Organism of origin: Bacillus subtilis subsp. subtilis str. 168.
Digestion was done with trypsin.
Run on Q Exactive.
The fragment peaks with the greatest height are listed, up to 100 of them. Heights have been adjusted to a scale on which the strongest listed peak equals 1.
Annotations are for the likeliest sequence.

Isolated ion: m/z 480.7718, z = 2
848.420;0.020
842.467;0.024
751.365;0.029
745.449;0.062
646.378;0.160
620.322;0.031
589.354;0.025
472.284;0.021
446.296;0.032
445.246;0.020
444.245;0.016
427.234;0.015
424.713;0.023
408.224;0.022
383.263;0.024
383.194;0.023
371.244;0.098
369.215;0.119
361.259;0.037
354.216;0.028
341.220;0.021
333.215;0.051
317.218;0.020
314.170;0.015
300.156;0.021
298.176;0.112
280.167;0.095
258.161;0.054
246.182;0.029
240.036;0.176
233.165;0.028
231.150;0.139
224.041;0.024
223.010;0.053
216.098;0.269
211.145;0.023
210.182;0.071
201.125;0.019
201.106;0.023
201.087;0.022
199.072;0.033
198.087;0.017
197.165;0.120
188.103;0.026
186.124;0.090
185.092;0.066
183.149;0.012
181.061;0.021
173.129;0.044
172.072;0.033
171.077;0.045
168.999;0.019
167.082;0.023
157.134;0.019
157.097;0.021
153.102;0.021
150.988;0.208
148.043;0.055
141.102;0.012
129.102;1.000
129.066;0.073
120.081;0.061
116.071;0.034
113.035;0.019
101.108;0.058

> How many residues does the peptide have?
A total of 9 residues.

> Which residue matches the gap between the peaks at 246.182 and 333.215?
The residue matching the gap of 87.033 is serine (S), residue mass 87.032.

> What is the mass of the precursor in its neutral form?
Result 959.529 Da; calc: (m/z − 1.00728) × 2.

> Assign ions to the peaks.
y1-H2O 129.102, b2 216.098, y6 646.378, y7 745.449, immonium K 101.108, y3 333.215, b2-NH3 199.072, y4 446.296, y2 246.182, a2 188.103, y5 589.354, y8-NH3 842.467, b2-H2O 198.087

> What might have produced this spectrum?
#1 TNVGE(me)LSVK 90%

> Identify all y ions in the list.
y2, y3, y4, y5, y6 and y7.